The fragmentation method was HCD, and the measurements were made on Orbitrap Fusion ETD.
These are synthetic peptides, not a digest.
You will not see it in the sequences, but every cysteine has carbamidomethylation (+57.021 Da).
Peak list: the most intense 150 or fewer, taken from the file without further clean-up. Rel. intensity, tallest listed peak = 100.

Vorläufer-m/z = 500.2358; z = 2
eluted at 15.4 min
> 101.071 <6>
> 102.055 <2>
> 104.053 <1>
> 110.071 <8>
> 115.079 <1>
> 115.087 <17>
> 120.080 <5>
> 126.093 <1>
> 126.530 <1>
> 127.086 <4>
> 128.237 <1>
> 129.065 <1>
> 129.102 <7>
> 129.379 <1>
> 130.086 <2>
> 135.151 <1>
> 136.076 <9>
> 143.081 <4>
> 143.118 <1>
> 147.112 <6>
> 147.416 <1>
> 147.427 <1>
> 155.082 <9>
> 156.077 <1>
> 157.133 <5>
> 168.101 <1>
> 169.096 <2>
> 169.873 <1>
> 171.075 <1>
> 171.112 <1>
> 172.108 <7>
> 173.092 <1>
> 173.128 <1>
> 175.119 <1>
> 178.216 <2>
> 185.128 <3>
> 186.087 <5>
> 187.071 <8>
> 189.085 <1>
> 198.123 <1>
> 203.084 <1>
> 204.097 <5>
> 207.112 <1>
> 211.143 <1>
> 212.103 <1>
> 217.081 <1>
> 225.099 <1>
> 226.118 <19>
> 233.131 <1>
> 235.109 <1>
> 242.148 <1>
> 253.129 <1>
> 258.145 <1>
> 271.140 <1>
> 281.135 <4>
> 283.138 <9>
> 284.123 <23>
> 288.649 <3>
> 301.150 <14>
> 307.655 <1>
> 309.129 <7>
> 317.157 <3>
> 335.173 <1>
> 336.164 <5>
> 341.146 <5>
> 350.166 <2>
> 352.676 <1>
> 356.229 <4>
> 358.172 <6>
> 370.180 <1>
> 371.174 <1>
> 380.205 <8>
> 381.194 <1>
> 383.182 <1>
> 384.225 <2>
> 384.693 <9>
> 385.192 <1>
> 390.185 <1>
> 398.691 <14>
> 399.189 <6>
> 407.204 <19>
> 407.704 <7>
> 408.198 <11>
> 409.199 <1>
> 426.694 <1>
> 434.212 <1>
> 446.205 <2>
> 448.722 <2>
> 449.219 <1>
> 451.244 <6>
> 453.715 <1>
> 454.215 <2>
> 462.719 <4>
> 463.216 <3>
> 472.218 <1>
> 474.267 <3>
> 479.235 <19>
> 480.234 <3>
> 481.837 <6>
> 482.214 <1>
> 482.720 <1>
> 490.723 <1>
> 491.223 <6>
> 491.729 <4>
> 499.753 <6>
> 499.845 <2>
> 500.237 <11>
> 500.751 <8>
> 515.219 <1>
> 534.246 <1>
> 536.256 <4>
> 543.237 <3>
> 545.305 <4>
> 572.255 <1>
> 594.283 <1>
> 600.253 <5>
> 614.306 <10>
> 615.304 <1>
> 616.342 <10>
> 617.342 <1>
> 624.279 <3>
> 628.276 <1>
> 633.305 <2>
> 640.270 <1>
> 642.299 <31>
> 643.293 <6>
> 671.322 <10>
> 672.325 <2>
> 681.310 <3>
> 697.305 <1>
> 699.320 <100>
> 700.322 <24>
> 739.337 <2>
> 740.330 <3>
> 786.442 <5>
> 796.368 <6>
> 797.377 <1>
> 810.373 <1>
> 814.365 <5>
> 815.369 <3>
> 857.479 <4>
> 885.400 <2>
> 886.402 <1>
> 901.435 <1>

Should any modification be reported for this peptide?
Modifications to report: none.

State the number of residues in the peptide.
Its length is 11 residues.

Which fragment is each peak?
y2 at 204.097, y3 at 301.150, y4 at 358.172, b4 at 309.129, b5 at 408.198, b6 at 479.235, b7 at 642.299, b8 at 699.320, b8++ at 350.166, b9 at 796.368, b9++ at 398.691, b10++ at 462.719, y2-H2O at 186.087, y2-NH3 at 187.071, y3-H2O at 283.138, y3-NH3 at 284.123, y4-NH3 at 341.146, b5-H2O at 390.185, b8-H2O at 681.310, b10-H2O++ at 453.715, a4 at 281.135, a5 at 380.205, a6 at 451.244, a7 at 614.306, a8 at 671.322, precursor++ at 500.237, internal GP-CO at 127.086, internal VA-CO at 143.118, internal GP at 155.082, internal VA at 171.112, internal PQ-CO at 198.123, internal AY-CO at 207.112, internal PQ at 226.118, internal AY at 235.109, internal YGPQ at 446.205, immonium Q at 101.071, immonium H at 110.071, immonium Y at 136.076, b9++ M+1 at 399.189, b5 M+1 at 409.199, b10-H2O++ M+1 at 454.215, b10++ M+1 at 463.216, b6 M+1 at 480.234, a7 M+1 at 615.304, b7 M+1 at 643.293, a8 M+1 at 672.325, b8 M+1 at 700.322, b9 M+1 at 797.377

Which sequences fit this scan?
GGGHVAYGPQG [very strong, 99%]

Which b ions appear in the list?
b4, b5, b6, b7, b8, b9 and b10.

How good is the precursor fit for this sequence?
From the calculated m/z, 500.2358, an error of +0.1 ppm follows.

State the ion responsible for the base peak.
m/z 699.320 is identified as b8, representing the first 8 residues (GGGHVAYG), charge 1+.